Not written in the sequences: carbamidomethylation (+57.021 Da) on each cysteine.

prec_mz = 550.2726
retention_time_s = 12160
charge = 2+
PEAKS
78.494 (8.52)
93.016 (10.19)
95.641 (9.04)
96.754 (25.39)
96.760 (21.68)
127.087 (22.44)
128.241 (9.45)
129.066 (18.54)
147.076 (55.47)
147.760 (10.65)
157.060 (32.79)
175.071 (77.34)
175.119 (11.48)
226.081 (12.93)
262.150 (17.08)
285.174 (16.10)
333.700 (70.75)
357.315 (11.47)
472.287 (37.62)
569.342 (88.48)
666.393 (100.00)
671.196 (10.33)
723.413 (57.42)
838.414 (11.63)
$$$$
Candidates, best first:
  SSSDGPPPISR | high, 99%
Modified residues: none; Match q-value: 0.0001
Ion assignments: 666.393: y6 | 569.342: y5 | 175.071: b2 | 333.700: y6^2+ | 723.413: y7 | 147.076: a2 | 472.287: y4 | 157.060: b2-H2O | 262.150: y2 | 285.174: y5^2+ | 175.119: y1

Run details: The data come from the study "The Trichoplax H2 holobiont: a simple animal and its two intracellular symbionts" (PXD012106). Taxon: Trichoplax sp. H2. Sample conditions: material: whole animals. The digest was prepared with trypsin. Fragmentation: HCD; instrument: Q Exactive.